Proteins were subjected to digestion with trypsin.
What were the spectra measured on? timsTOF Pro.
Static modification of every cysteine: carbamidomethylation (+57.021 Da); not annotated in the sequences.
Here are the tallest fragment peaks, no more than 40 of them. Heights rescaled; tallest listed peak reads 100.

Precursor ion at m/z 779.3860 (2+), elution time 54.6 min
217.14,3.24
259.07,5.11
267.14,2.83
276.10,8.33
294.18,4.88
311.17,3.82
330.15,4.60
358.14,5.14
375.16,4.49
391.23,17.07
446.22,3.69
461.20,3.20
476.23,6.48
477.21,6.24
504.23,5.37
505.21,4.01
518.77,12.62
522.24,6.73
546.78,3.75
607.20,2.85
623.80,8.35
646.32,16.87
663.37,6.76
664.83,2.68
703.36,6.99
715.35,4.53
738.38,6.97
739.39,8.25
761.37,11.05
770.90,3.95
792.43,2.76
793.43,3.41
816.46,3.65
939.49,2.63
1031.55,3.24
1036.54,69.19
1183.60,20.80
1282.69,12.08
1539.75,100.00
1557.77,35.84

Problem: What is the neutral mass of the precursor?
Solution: Applying (m/z − 1.00728) × 2 yields 1556.757 Da.

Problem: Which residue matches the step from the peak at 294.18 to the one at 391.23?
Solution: Gap 97.05: proline (P), residue mass 97.05.

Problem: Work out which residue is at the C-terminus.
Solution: K, lysine.

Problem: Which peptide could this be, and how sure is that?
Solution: QM[Oxidation]VFPFESGKPFK
Conf.: confident, 99%

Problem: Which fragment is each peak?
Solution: 259.07 b2-NH3, 276.10 b2, 294.18 y2, 358.14 b3-NH3, 375.16 b3, 391.23 y3, 504.23 b4-H2O, 505.21 b4-NH3, 518.77 y9^2, 522.24 b4, 623.80 b11-H2O^2, 646.32 PFESGK internal, 663.37 y6, 715.35 y12^2, 792.43 y7, 939.49 y8, 1036.54 y9, 1183.60 y10, 1282.69 y11, 1557.77 precursor

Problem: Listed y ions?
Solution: y2, y3, y6, y7, y8, y9, y10, y11 and y12.

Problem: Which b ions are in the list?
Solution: b2, b3 and b4.

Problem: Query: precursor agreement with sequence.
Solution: Theoretical m/z = 779.3921, thus error = -7.9 ppm.